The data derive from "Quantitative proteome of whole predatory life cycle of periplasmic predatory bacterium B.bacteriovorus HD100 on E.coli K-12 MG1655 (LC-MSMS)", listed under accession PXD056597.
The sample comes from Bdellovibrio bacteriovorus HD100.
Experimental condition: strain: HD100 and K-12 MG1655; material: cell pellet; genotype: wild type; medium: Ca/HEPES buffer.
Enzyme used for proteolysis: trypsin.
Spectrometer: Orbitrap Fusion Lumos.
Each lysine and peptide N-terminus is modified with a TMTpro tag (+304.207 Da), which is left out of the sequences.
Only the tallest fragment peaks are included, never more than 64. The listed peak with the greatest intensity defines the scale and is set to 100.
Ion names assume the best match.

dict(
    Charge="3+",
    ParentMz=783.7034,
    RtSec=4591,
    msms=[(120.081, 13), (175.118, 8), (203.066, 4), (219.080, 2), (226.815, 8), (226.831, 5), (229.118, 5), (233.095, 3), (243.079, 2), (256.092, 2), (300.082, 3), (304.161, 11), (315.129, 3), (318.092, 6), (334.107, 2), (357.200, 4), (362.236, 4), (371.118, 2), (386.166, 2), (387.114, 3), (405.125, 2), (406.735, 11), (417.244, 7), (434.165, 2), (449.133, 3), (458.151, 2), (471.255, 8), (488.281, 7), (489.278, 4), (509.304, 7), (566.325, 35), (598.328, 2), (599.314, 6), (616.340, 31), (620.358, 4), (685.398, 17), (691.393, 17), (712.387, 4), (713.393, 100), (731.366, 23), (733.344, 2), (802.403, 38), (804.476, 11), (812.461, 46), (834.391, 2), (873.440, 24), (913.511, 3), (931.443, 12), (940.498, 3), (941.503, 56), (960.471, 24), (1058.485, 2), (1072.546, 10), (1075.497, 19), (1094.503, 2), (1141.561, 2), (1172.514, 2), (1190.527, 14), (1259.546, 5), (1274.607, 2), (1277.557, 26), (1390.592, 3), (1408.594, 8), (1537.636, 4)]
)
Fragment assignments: 175.118 = y1, 304.161 = y2, 417.244 = y3, 488.281 = y4, 616.340 = y5, 731.366 = y6, 802.403 = y7, 873.440 = y8, 960.471 = y9, 1075.497 = y10, 1190.527 = y11, 1277.557 = y12, 1408.594 = y13, 1537.636 = y14, 362.236 = b1, 509.304 = b2, 566.325 = b3, 713.393 = b4, 812.461 = b5, 941.503 = b6, 1072.546 = b7, 1274.607 = b9, 471.255 = y4-NH3, 598.328 = y5-H2O, 599.314 = y5-NH3, 1172.514 = y11-H2O, 1259.546 = y12-H2O, 1390.592 = y13-H2O, 1141.561 = b8-H2O, 685.398 = a4, 913.511 = a6, 203.066 = int SD, 219.080 = int MS, 229.118 = int VE, 300.082 = int SDD-H2O, 315.129 = int ADQ, 318.092 = int SDD, 334.107 = int MSD, 386.166 = int AADQ, 405.125 = int SDDS, 449.133 = int MSDD, 120.081 = immonium F
Candidate sequences:
1. GFGFVEMSDDSAADQAIER: secure
Elemental formula: C94[13C]7H154N24[15N]2O36S; Error: -1.3 ppm; Bonds covered: 18 of 18; Source protein: RNA-binding protein (rbp, Q6MQW4); Taxon: Bdellovibrio bacteriovorus; Measured neutral mass: 2348.088 Da; Order not shown by the fragments: none